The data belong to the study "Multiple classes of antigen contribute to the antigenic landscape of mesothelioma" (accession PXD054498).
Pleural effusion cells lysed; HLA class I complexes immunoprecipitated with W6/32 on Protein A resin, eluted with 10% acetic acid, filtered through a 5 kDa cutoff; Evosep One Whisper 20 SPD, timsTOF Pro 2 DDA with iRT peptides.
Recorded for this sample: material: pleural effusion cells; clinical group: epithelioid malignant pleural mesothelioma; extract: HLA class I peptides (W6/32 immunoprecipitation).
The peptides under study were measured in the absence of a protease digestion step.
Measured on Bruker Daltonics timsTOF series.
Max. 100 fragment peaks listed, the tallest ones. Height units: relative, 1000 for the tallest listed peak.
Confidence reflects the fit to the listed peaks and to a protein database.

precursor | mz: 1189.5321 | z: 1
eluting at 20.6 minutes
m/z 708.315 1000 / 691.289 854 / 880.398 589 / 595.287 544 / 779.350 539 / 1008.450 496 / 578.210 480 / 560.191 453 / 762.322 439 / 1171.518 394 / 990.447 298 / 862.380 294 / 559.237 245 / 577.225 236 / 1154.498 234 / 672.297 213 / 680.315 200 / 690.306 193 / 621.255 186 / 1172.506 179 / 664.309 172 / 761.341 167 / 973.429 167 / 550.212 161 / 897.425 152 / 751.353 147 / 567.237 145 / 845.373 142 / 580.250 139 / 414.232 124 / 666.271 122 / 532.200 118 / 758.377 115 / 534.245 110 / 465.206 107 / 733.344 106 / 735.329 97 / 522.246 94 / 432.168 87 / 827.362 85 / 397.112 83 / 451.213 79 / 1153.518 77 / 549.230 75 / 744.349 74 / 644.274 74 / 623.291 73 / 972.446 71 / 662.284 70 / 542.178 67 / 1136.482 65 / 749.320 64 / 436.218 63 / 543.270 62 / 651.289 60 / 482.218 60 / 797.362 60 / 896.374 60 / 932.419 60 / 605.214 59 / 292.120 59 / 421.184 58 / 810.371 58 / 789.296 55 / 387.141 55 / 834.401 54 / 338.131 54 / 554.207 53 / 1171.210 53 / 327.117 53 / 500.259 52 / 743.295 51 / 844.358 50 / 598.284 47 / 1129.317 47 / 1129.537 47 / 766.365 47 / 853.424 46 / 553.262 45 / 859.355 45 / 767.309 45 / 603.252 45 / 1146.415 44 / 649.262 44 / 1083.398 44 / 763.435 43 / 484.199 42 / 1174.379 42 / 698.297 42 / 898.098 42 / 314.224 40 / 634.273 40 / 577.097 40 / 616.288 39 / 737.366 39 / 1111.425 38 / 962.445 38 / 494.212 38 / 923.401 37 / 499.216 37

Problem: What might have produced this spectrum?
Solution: QESSYIATQY
Est. probability: 99%

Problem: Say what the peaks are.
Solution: b6 708.315; b6-NH3 691.289; b8 880.398; y5 595.287; b7 779.350; b9 1008.450; b5-NH3 578.210; b7-NH3 762.322; prec-H2O 1171.518; b9-H2O 990.447; b8-H2O 862.380; b5-H2O 577.225; a6 680.315; b6-H2O 690.306; prec-NH3 1172.506; b7-H2O 761.341; a7 751.353; y7 845.373; IATQ internal 414.232; y6 758.377; b4 432.168; y7-H2O 827.362; SSYI internal 451.213; y4 482.218; y8 932.419; SSY internal 338.131

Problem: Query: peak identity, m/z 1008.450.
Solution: At m/z 1008.450 the ion is b9, which denotes the first 9 residues (QESSYIATQ), charge 1+.

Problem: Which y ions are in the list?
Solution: y4, y5, y6, y7 and y8.

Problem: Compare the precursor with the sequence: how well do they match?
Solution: The deviation from the calculated m/z of 1189.5372 is -4.3 ppm.